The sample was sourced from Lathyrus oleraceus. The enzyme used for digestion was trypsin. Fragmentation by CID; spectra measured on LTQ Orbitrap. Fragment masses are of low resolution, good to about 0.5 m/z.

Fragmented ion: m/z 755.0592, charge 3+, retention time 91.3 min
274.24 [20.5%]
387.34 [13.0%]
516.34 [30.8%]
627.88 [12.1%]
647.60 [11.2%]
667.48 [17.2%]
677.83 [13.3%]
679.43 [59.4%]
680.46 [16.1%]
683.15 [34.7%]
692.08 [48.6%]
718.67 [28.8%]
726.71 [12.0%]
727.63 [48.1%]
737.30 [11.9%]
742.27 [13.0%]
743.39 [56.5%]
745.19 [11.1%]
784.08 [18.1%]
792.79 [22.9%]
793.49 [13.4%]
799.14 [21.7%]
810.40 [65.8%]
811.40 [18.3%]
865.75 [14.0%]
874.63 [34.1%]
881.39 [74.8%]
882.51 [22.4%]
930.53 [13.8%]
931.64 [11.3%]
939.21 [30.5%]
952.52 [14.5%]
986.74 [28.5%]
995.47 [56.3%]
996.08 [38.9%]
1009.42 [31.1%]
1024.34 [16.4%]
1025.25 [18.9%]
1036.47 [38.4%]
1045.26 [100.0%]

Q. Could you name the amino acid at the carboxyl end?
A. Arginine [R].

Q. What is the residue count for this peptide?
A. It contains 22 residues.

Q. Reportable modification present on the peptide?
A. No modifications to list.

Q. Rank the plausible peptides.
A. KVSGPVVVADGMNGAAMYELVR (confident, 99%)

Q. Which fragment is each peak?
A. 274.24 = y2, 387.34 = y3, 516.34 = y4, 627.88 = y11++ or b13++, 667.48 = b7, 679.43 = y5, 680.46 = y5 13C, 692.08 = b15++, 727.63 = b16++, 784.08 = b17-H2O++, 792.79 = b17++, 799.14 = y15++, 810.40 = y6, 811.40 = y6 13C, 874.63 = b18++, 881.39 = y7, 882.51 = y7 13C, 939.21 = b19++, 952.52 = y8 or b10, 986.74 = b20-H2O++, 995.47 = b20++, 1009.42 = y9, 1045.26 = b21++

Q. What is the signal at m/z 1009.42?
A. That peak, m/z 1009.42, is y9: the last 9 residues (GAAMYELVR), charge 1+.

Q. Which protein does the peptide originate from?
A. V-type proton ATPase catalytic subunit A (KIW84_076861, A0A9D4VYX9, Pisum sativum), residues 26 to 47.